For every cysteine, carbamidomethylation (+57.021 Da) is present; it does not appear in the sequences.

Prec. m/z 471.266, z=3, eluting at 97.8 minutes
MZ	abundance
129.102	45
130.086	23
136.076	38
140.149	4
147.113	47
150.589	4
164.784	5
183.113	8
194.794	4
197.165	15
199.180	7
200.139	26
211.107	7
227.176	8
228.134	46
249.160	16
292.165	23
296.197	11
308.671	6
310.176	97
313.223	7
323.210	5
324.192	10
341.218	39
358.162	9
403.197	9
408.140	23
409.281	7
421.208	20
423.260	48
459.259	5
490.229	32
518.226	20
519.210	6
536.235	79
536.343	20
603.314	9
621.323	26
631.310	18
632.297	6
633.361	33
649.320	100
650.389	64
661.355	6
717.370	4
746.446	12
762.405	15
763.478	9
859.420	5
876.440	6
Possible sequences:
1) KYEDLLNLLYK (confident, 99%)
Calculated monoisotopic mass: 1410.7759 Da; Explained intensity: 85%; Cleavages seen: 9 of 10; Protein match: Golgi to ER traffic protein 4 homolog (LOC113492173, A0A7E5VAL3); Species: Trichoplusia ni; Order taken from the database: K1-Y2
Ion assignments:
129.10 y1-H2O
130.09 y1-NH3
136.08 imm. Y
147.11 y1
199.18 int. LL-CO
200.14 int. LN-CO
211.11 b3^2
227.18 int. LL
228.13 int. LN
292.17 b2
310.18 y2
341.22 int. LLN
358.16 int. EDL
403.20 b3-H2O
408.14 int. YED
421.21 b3
423.26 y3
518.23 b4-H2O
519.21 b4-NH3
536.24 b4
536.34 y4
621.32 a5
631.31 b5-H2O
632.30 b5-NH3
633.36 y5-NH3
649.32 b5
650.39 y5
746.45 y6-NH3
762.41 b6
763.48 y6
859.42 b7-NH3
876.44 b7

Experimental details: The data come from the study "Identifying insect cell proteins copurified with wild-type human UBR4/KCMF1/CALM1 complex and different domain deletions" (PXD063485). The sample was sourced from Trichoplusia ni. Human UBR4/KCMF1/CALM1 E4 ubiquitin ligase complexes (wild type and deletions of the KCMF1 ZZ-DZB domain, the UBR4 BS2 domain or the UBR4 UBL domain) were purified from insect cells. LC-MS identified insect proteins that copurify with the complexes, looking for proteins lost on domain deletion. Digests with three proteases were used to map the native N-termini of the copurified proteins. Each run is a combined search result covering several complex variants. The sample: strain: High Five cells; material: purified recombinant human UBR4/KCMF1/CALM1 complex with copurified insect proteins; extract: HisTrap affinity and size-exclusion purification. Proteolysis was carried out with trypsin. The instrument was Orbitrap Exploris 480, and the fragmentation method was HCD.